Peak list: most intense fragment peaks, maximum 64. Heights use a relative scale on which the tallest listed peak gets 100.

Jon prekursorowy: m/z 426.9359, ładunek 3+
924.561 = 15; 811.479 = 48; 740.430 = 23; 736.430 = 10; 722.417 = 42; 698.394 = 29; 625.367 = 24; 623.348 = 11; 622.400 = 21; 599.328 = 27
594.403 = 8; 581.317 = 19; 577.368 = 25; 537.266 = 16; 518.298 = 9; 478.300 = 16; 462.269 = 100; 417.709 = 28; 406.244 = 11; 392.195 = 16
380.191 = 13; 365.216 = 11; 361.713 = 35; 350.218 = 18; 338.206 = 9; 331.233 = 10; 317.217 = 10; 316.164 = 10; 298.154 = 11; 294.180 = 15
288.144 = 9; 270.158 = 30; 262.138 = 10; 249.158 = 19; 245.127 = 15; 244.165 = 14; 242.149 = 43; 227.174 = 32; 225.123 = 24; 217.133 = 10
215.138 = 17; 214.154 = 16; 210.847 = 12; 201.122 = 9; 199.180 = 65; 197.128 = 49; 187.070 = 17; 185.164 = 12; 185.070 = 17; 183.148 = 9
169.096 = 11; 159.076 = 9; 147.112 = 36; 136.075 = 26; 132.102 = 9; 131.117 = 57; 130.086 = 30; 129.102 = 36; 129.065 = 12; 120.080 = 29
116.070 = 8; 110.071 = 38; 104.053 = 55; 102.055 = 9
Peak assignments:
m/z 110.071: imm. H
m/z 120.080: imm. F
m/z 129.102: y1-H2O
m/z 130.086: y1-NH3
m/z 147.112: y1
m/z 214.154: a2
m/z 225.123: b2-NH3
m/z 242.149: b2
m/z 294.180: y2
m/z 316.164: int. PAF
m/z 338.206: b3-NH3
m/z 350.218: int. LVH
m/z 365.216: y3
m/z 406.244: y7++
m/z 462.269: y4
m/z 599.328: y5
m/z 698.394: y6
m/z 811.479: y7
m/z 924.561: y8
Proposed peptide: LQLILVHPAFK
Conf.: almost certain, 99%
Matched intensity: 38%
Bond coverage: 9 of 10
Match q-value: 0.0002
From protein: Sorting nexin-5-like (LOC116303291, A0A6P8IP58)
Position in protein: 113-123
Measured neutral mass: 1277.786 Da
Specificity: one end was not made by the enzyme
Order not fixed by the main ion series: L1-Q2

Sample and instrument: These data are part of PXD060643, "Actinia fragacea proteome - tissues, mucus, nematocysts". Material from Actinia fragacea was analysed. Conditions of this sample: extract: SDT buffer protein extract, trypsin digest. Protease for the digest: trypsin. Which instrument? Q Exactive HF.